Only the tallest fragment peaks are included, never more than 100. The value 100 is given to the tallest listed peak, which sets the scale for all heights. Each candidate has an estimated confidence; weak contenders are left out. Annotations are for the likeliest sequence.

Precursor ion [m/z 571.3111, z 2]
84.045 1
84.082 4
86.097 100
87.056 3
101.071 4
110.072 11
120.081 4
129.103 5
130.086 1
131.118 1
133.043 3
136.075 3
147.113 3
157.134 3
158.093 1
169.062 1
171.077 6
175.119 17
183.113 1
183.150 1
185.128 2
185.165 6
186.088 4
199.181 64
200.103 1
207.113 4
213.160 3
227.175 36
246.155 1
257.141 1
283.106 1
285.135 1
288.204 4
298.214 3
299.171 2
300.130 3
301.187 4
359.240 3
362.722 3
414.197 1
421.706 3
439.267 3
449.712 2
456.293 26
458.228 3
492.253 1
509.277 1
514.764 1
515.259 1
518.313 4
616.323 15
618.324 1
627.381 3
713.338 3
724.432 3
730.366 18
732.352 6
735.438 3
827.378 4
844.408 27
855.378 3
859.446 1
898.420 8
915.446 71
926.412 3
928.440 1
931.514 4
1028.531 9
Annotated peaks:
- 86.097: L/I immonium
- 915.446: y8
- 199.181: a2
- 227.175: b2
- 844.408: y7
- 456.293: y4
- 730.366: y6
- 175.119: y1
- 616.323: y5
- 1028.531: y9
- 898.420: y8-NH3
- 186.088: int AN
- 827.378: y7-NH3
- 288.204: y2
- 298.214: b3
- 439.267: y4-NH3
- 157.134: int LA-CO
- 87.056: N immonium
- 458.228: y8++
- 359.240: y3
- 713.338: y6-NH3
- 133.043: C(cam) immonium
- 300.130: int ANN
- 449.712: y8-NH3++
- 299.171: int LAN
- 185.128: int LA
- 158.093: y1-NH3
- 414.197: y7-NH3++
- 509.277: b5-NH3
- 514.764: y9++
Top hit: ILANNC[+57.0215]PALR
Match probability: 0.99
Could also be: none in contention
Chemical formula: C48H84N16O14S
Error: +0.2 ppm
Observed mass: 1140.608 Da
Stretches of unproven order: none

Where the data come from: Sample organism: Homo sapiens. Fragmentation was done with HCD.